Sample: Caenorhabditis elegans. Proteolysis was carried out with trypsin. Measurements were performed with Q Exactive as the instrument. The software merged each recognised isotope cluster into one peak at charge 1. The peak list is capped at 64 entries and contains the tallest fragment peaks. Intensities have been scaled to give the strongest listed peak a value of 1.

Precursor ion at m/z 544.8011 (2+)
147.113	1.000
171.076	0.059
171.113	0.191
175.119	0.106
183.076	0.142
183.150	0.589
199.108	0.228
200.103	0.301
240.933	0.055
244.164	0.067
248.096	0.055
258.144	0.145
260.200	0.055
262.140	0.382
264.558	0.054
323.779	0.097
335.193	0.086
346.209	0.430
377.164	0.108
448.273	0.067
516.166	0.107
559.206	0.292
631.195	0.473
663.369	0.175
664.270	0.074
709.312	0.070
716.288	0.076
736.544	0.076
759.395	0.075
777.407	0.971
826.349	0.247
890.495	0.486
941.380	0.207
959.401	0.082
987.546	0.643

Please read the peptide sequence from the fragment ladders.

Precursor neutral mass is 1087.588 Da (m/z 544.8011, charge state 2+).

Here is the y series, read from the C-terminus and starting from water plus a proton (19.018):
y1 147.113: +128.095 = K
y3 335.193: +188.080 = a gap that may be G + M, or S + T (this step gives no order)
y4 448.273: +113.080 = L/I
y6 663.369: +215.096 = a gap that may be N + T, or Q + S (this step gives no order)
y7 777.407: +114.038 = N
y8 890.495: +113.088 = L/I
y9 987.546: +97.051 = P
Spacing between the final y ion and MH+: 101.05 = T

Putting the steps together: TPLN<215.096>L<188.080>K. This is not a full sequence. L = Leu or Ile.

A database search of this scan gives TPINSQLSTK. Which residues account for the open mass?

SQ weighs 215.091, for the gap of 215.096.
ST weighs 188.080, for the gap of 188.080.
Peptide mass: 1087.587 Da (calculated).

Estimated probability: 99%
Explained peaks:
147.113 y_1+
171.113 a_2+
199.108 b_2+
335.193 y_3+
448.273 y_4+
663.369 y_6+
759.395 y_7-H2O+
777.407 y_7+
890.495 y_8+
987.546 y_9+